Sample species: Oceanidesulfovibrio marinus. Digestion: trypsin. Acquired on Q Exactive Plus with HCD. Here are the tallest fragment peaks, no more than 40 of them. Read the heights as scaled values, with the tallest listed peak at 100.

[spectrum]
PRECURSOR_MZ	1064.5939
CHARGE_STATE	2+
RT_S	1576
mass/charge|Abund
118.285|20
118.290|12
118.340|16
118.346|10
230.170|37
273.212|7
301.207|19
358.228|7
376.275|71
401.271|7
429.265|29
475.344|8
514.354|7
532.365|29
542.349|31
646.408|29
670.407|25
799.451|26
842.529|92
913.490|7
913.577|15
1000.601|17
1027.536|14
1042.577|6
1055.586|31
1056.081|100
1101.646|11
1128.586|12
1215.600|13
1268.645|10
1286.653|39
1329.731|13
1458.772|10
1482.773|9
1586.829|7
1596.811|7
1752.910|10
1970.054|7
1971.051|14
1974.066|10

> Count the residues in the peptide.
A total of 17 residues.

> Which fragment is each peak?
376.275 is y1 +K(tmt) | 475.344 is y2 +V | 532.365 is y3 +G | 646.408 is y4 +N | 842.529 is y6 +PV | 1000.601 is y8 +SA | 1101.646 is y9 +T | 1329.731 is y11 +NN | 1458.772 is y12 +E | 1586.829 is y13 +Q | 301.207 is b1 +(tmt)-A | 358.228 is b2 +G | 429.265 is b3 +A | 542.349 is b4 +L | 670.407 is b5 +Q | 799.451 is b6 +E | 913.490 is b7 +N | 1027.536 is b8 +N | 1128.586 is b9 +T | 1286.653 is b11 +SA | 1482.773 is b13 +PV | 1596.811 is b14 +N | 1752.910 is b16 +GV | 514.354 is y3-H2O | 1268.645 is b11-H2O | 273.212 is a1 | 401.271 is a3 | 1055.586 is prec-H2O^2+ | 1056.081 is prec-NH3^2+ | 230.170 is cleaved tag

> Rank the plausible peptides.
* (tmt)-AGALQENNTSAPVNGVK(tmt) 0.99